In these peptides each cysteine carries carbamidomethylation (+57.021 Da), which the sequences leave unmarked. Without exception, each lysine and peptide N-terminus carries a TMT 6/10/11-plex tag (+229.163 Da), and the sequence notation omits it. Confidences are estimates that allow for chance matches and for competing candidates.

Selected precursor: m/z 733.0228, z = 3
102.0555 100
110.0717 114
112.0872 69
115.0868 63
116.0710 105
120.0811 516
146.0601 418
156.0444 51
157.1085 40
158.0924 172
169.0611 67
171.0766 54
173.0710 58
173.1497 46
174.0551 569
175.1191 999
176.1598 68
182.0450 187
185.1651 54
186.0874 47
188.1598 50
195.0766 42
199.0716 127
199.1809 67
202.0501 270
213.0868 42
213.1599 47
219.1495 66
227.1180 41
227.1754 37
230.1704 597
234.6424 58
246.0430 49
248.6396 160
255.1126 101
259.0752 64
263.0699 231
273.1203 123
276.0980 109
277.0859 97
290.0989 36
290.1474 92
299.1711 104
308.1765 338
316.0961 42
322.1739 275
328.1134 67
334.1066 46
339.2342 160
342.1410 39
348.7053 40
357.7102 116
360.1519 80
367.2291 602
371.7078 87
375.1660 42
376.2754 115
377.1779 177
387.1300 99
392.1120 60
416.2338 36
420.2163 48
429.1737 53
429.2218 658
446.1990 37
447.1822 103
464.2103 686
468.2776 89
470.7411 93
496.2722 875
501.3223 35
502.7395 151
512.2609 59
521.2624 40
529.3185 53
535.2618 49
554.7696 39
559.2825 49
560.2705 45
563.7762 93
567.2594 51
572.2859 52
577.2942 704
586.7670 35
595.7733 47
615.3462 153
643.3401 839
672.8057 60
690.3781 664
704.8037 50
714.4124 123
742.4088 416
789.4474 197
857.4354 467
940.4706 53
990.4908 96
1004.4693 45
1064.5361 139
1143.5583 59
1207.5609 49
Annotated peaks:
175.1191  y1
496.2722  b2
643.3401  b3
577.2942  y5
464.2103  y4
690.3781  y6
429.2218  b5++
367.2291  b1
230.1704  tag ion
120.0811  imm. F
857.4354  b5
742.4088  b4
322.1739  b3++
263.0699  internal DM[+15.9949]
789.4474  y7
377.1779  y3
158.0924  y1-NH3
339.2342  a1
248.6396  b2++
615.3462  a3
502.7395  b6++
1064.5361  y9
273.1203  y2-NH3
714.4124  a4
110.0717  imm. H
276.0980  internal GW[+31.9898]
447.1822  y4-NH3
102.0555  imm. E
277.0859  internal M[+15.9949]E
990.4908  y8-NH3
290.1474  y2
468.2776  a2
371.7078  b4++
360.1519  y3-NH3
112.0872  imm. R-NH3
199.1809  internal LL-CO
259.0752  internal M[+15.9949]E-H2O
392.1120  internal DM[+15.9949]E
185.1651  internal VL-CO
940.4706  b6-CH4SO
567.2594  b7++
704.8037  b9++
559.2825  y5-H2O
420.2163  b5-H2O++
595.7733  b8++
213.1599  internal VL
334.1066  internal M[+15.9949]EG
1004.4693  b6
560.2705  y5-NH3
375.1660  internal GW[+31.9898]V
316.0961  internal M[+15.9949]EG-H2O
157.1085  y1-H2O
446.1990  y4-H2O
227.1754  internal LL
290.0989  internal SSD
586.7670  b8-H2O++
Best candidate: HEFVDM[+15.9949]EGW[+31.9898]VLLSSDR (very likely)
PTMs: oxidation on M6 and dioxidation on W9
Calculated mass: 2196.0360 Da
Cleavages seen: 15 of 15
Source protein: Laminin subunit alpha-5 (Lama5, Q61001)
Protein positions: 1650-1665
Stretches of unproven order: none

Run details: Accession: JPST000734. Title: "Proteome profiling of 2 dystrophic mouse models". Sampled organism(s): Mus musculus. Sample conditions: strain: C57BL/6 background; material: tibialis anterior muscle; health: mixed: healthy and Duchenne muscular dystrophy models; time: 80 weeks of age; multiplexed genotypes: wild type, mdx, mdx52 (3 mice each); fraction: IEF fraction 32. Digestion of the proteins employed trypsin. Precursors were fragmented using HCD; instrument: Q Exactive.